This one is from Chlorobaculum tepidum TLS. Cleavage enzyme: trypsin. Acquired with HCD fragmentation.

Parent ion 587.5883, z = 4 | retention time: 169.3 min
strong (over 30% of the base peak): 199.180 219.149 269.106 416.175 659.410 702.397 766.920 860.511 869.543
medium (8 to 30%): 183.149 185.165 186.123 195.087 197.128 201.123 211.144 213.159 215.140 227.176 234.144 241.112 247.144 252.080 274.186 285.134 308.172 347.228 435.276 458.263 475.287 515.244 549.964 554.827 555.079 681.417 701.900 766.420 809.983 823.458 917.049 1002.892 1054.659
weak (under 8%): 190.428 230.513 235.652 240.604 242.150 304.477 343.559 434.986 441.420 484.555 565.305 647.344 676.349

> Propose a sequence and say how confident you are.
MHFVITGSLGHIGKPLAIQLSK
Assignment confidence: very strong

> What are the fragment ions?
{"183.149": "internal-PL-CO", "185.165": "internal-VI-CO", "186.123": "internal-GK", "195.087": "internal-GH", "197.128": "internal-IT-H2O", "201.123": "internal-SL", "211.144": "internal-PL", "213.159": "internal-VI", "215.140": "internal-IT", "219.149": "internal-FV-CO", "234.144": "y2+", "241.112": "a2+", "242.150": "internal-IQ", "247.144": "internal-FV", "269.106": "b2+", "285.134": "internal-HF", "308.172": "internal-LGH", "347.228": "y3+", "416.175": "b3+", "435.276": "y8++", "458.263": "y4-NH3+", "475.287": "y4+", "515.244": "b4+", "554.827": "y21++++", "555.079": "y21++++ 13C", "647.344": "b12++", "659.410": "y6+", "681.417": "y13++", "809.983": "y16++", "860.511": "y17++", "869.543": "y8+", "917.049": "y18++", "1054.659": "y10+"}